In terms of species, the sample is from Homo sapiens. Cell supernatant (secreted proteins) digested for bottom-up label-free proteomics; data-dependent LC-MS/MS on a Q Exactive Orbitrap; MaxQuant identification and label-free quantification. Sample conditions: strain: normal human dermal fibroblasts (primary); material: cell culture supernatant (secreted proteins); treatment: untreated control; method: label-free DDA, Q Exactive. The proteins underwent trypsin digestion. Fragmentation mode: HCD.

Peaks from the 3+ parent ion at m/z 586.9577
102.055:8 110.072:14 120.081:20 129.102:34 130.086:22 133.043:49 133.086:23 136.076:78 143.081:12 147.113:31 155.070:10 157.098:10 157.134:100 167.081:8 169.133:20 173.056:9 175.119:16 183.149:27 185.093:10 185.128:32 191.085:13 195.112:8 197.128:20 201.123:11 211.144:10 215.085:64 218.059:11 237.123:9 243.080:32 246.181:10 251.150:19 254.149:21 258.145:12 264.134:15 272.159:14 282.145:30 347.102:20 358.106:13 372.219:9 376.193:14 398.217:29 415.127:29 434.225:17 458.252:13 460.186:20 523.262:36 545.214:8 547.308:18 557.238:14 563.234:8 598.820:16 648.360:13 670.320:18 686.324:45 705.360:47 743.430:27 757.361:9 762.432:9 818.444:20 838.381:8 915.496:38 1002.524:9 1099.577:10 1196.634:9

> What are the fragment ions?
mz,ion
102.06,immonium E
129.10,y1-H2O
130.09,y1-NH3
133.04,immonium C(cam)
147.11,y1
157.13,a2
185.13,b2
246.18,y2
254.15,b3-H2O
264.13,PPS-H2O internal
272.16,b3
282.15,PPS internal
347.10,GC(cam)E internal
458.25,y8++
460.19,LGC(cam)E internal
557.24,PLGC(cam)E internal
563.23,b5
598.82,y11++
670.32,y12-NH3++
705.36,y6
818.44,y7
915.50,y8
1002.52,y9
1099.58,y10
1196.63,y11

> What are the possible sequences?
- ALSMC(cam)PPSPLGC(cam)ELVK (0.99)